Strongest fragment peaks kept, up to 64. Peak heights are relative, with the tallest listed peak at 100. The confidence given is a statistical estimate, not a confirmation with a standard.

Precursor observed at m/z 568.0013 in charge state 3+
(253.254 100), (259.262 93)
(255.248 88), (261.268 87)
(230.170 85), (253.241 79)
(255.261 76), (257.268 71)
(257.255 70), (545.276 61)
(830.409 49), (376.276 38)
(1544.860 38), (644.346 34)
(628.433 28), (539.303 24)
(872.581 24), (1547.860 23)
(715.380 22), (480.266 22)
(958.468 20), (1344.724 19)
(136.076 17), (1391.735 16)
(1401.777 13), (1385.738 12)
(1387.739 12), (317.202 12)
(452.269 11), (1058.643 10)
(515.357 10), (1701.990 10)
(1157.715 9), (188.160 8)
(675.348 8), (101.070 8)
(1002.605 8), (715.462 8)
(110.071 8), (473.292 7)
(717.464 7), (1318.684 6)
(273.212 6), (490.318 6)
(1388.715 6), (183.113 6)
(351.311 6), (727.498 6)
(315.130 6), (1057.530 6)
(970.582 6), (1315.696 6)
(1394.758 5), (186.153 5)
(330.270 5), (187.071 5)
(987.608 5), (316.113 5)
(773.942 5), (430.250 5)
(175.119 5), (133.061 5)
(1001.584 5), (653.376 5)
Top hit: [+229.1629]-AEDVADQVLRK[+229.1629], 0.99
Mass error: -0.4 ppm | Explained intensity: 31% | Backbone bonds with an ion: 9 of 10 | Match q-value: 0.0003 | Species: Mytilus galloprovincialis | Neutral mass: 1700.982 Da
Peaks accounted for:
(253.254 100) <unknown>, (259.262 93) <unknown>
(255.248 88) <unknown>, (261.268 87) <unknown>
(230.170 85) <cleaved tag>, (253.241 79) <unknown>
(255.261 76) <unknown>, (257.268 71) <unknown>
(257.255 70) <unknown>, (545.276 61) <b_3>
(830.409 49) <b_6>, (376.276 38) <y_1>
(1544.860 38) <unknown>, (644.346 34) <b_4>
(628.433 28) <y_3-NH3>, (539.303 24) <unknown>
(872.581 24) <y_5>, (1547.860 23) <unknown>
(715.380 22) <b_5>, (480.266 22) <unknown>
(958.468 20) <b_7>, (1344.724 19) <unknown>
(136.076 17) <unknown>, (1391.735 16) <unknown>
(1401.777 13) <y_10>, (1385.738 12) <unknown>
(1387.739 12) <unknown>, (317.202 12) <unknown>
(452.269 11) <unknown>, (1058.643 10) <y_7>
(515.357 10) <y_2-NH3>, (1701.990 10) <prec>
(1157.715 9) <y_8>, (188.160 8) <unknown>
(675.348 8) <unknown>, (101.070 8) <Q immonium>
(1002.605 8) <unknown>, (715.462 8) <unknown>
(110.071 8) <unknown>, (473.292 7) <unknown>
(717.464 7) <unknown>, (1318.684 6) <unknown>
(273.212 6) <a_1>, (490.318 6) <unknown>
(1388.715 6) <unknown>, (183.113 6) <unknown>
(351.311 6) <unknown>, (727.498 6) <y_4-NH3>
(315.130 6) <ADQ internal>, (1057.530 6) <b_8>
(970.582 6) <y_6-NH3>, (1315.696 6) <unknown>
(1394.758 5) <unknown>, (186.153 5) <unknown>
(330.270 5) <unknown>, (187.071 5) <unknown>
(987.608 5) <y_6>, (316.113 5) <unknown>
(773.942 5) <unknown>, (430.250 5) <b_2>
(175.119 5) <unknown>, (133.061 5) <unknown>
(1001.584 5) <unknown>, (653.376 5) <unknown>

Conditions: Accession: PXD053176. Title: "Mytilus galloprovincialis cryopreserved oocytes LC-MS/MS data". The material is from Mytilus galloprovincialis. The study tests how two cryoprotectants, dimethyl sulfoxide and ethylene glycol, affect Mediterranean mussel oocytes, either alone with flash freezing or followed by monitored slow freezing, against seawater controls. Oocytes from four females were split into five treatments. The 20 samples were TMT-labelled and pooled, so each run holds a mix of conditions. Sample conditions: material: oocytes; multiplexed conditions: seawater control, DMSO 1.5 M, ethylene glycol 1.5 M, each cryoprotectant with flash freezing or monitored slow freezing; fraction: 4. Peptides were generated by digestion with trypsin. Measured on LTQ Orbitrap Elite.